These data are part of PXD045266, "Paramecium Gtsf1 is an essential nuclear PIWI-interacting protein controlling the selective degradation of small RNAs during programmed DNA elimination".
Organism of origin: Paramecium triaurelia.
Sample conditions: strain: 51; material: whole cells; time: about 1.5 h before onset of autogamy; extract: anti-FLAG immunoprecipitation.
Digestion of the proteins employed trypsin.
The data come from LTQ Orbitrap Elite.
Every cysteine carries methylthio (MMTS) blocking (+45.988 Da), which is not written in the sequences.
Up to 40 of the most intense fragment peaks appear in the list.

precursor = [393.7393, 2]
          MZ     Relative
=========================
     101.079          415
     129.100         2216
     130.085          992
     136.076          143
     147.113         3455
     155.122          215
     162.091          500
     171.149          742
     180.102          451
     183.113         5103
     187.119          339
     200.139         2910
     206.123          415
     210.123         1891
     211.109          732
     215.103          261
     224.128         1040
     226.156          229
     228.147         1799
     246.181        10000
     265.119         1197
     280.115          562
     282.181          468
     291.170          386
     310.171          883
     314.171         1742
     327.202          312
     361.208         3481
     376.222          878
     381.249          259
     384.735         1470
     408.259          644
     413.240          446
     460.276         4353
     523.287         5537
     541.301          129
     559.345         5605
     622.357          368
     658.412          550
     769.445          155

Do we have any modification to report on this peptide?
None to report.

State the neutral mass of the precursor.
From (m/z − 1.00728) × 2 we get 785.464 Da.

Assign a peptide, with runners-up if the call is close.
QVVVDVK
Confidence in the match: high

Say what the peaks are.
130.085 -> y1-NH3, 147.113 -> y1, 200.139 -> a2, 210.123 -> b2-H2O, 211.109 -> b2-NH3, 215.103 -> internal VD, 246.181 -> y2, 314.171 -> internal VVD, 327.202 -> b3, 361.208 -> y3, 384.735 -> precursor-H2O^2+, 408.259 -> b4-H2O, 413.240 -> internal VVVD, 460.276 -> y4, 523.287 -> b5-H2O, 541.301 -> b5, 559.345 -> y5, 622.357 -> b6-H2O, 658.412 -> y6

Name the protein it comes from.
H-type lectin domain-containing protein (POCTA_138.1.T0940066, A0A8S1WJM2, Paramecium octaurelia), residues 46 to 52 (shared; other genes: 5).